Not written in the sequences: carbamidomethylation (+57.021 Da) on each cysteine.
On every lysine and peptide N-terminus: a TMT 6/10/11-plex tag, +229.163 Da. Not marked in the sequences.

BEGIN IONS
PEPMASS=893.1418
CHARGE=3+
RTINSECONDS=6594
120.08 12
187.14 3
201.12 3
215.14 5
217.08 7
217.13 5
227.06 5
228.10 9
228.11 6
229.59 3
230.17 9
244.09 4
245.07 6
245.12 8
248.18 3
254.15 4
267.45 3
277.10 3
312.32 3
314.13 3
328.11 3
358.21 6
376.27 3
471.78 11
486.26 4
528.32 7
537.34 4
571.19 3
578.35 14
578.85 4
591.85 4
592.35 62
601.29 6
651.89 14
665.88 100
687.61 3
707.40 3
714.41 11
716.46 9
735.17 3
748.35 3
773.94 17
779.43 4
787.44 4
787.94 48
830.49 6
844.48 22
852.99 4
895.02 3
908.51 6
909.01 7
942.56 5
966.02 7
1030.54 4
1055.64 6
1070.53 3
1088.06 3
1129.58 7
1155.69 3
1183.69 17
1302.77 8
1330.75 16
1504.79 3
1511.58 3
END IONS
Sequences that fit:
#1 ATAPQTQHVSPM(ox)RQVEPPTK, probability 0.30
#2 none of these, probability 0.70
Measured neutral mass: 2676.404 Da
Fragment assignments: {"376.27": "y1", "1183.69": "y8", "592.35": "y8²⁺", "1330.75": "y9", "665.88": "y9²⁺", "714.41": "y10²⁺"}

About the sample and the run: The sample was prepared from Mus musculus. Recorded for this sample: run type: fraction series; material: striatum; mixed conditions: vehicle + L-dopa and sitagliptin + L-dopa; fraction: fraction 05. Enzyme used for proteolysis: trypsin. The spectra come from Orbitrap Exploris 240, and fragmentation was by HCD.